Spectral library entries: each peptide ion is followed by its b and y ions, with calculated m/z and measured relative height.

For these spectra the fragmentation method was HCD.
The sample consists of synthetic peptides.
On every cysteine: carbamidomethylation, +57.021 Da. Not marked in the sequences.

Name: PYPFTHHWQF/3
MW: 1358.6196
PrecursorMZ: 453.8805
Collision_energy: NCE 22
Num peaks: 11
166.086 999 y1
261.123 123 b2
294.145 10 y2
372.179 13 b6²⁺
440.709 36 b7²⁺
480.224 12 y3
533.748 49 b8²⁺
550.259 156 y8²⁺
597.778 126 b9²⁺
606.292 12 b5
631.791 32 y9²⁺

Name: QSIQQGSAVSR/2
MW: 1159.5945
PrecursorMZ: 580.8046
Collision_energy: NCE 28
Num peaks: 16
175.119 106 y1
216.098 217 b2
262.151 255 y2
329.182 259 b3
361.219 144 y3
416.717 203 y8²⁺
432.257 163 y4
457.241 131 b4
473.259 125 y9²⁺
519.289 144 y5
576.310 999 y6
585.299 60 b5
704.369 731 y7
832.427 624 y8
945.511 250 y9
1032.543 92 y10

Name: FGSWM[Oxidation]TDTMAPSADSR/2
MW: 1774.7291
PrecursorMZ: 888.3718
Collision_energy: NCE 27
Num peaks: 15
175.119 68 y1
262.151 235 y2
292.129 79 b3
377.178 76 y3
535.247 86 y5
625.244 84 b5
632.300 999 y6
703.337 503 y7
834.377 296 y8
841.319 72 b7
935.425 281 y9
1050.452 294 y10
1144.444 125 b10
1151.500 501 y11
1298.535 275 y12

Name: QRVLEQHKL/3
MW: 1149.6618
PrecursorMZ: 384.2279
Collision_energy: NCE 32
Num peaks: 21
132.102 124 y1
143.087 53 b2²⁺
192.621 59 b3²⁺
199.132 55 y3²⁺
249.163 14 b4²⁺
260.197 543 y2
285.167 876 b2
313.685 27 b5²⁺
327.682 27 y5²⁺
384.235 999 b3
397.256 438 y3
446.243 86 b7²⁺
497.319 504 b4
510.291 114 b8²⁺
511.809 26 y8²⁺
525.314 45 y4
626.362 580 b5
654.357 112 y5
754.421 246 b6
767.441 26 y6
891.480 51 b7

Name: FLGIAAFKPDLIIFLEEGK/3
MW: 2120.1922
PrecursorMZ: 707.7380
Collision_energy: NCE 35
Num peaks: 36
147.113 106 y1
204.134 377 y2
261.160 999 b2
318.181 948 b3
333.177 285 y3
361.690 12 y6²⁺
431.265 60 b4
462.219 300 y4
502.302 31 b5
573.340 45 b6
575.304 311 y5
587.337 17 b11²⁺
637.356 33 y11²⁺
700.421 60 b13²⁺
701.403 168 y12²⁺
720.408 25 b7
722.372 485 y6
774.937 40 y13²⁺
810.456 70 y14²⁺
835.456 321 y7
845.974 190 y15²⁺
848.503 17 b8
902.516 42 y16²⁺
931.027 377 y17²⁺
948.540 75 y8
987.569 47 y18²⁺
1060.583 24 b10
1061.624 72 y9
1173.667 76 b11
1176.651 35 y10
1273.704 780 y11
1286.751 61 b12
1399.835 18 b13
1401.799 91 y12
1548.867 43 y13
1619.904 14 y14

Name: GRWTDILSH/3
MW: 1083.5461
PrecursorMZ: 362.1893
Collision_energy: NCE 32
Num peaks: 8
156.077 999 y1
214.130 196 b2
243.109 553 y2
356.193 251 y3
400.209 60 b3
469.277 51 y4
501.257 82 b4
616.284 581 b5

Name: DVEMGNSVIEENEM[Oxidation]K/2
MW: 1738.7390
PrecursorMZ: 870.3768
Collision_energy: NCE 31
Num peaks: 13
215.103 999 b2
294.148 252 y2
344.145 962 b3
537.234 411 y4
666.276 202 y5
733.282 124 b7
795.319 688 y6
908.403 814 y7
1007.471 259 y8
1094.503 215 y9
1208.546 150 y10
1265.568 510 y11
1396.608 133 y12

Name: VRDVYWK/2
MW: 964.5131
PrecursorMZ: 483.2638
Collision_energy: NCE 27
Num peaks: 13
147.113 484 y1
256.177 33 b2
317.171 8 b5²⁺
333.192 273 y2
371.204 131 b3
410.211 27 b6²⁺
433.730 21 y6²⁺
470.272 167 b4
496.255 53 y3
595.324 69 y4
633.336 999 b5
710.351 59 y5
819.415 719 b6

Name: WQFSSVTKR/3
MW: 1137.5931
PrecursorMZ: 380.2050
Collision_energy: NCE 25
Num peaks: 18
152.111 3 y2²⁺
175.119 212 y1
202.634 83 y3²⁺
252.169 71 y4²⁺
295.685 220 y5²⁺
303.214 170 y2
315.145 141 b2
339.201 475 y6²⁺
404.262 990 y3
412.735 999 y7²⁺
462.214 28 b3
476.764 334 y8²⁺
503.330 283 y4
549.246 5 b4
590.362 413 y5
636.278 12 b5
677.394 502 y6
824.462 42 y7

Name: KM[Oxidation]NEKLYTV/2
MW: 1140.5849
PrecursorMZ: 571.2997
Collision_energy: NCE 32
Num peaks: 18
118.086 127 y1
219.134 999 y2
276.138 77 b2
324.163 18 b5²⁺
376.713 16 y6²⁺
380.705 91 b6²⁺
382.197 74 y3
390.181 42 b3
462.236 216 b7²⁺
512.760 158 b8²⁺
519.223 182 b4
623.376 95 y5
647.318 264 b5
752.419 55 y6
760.402 266 b6
866.462 116 y7
923.466 257 b7
1013.497 127 y8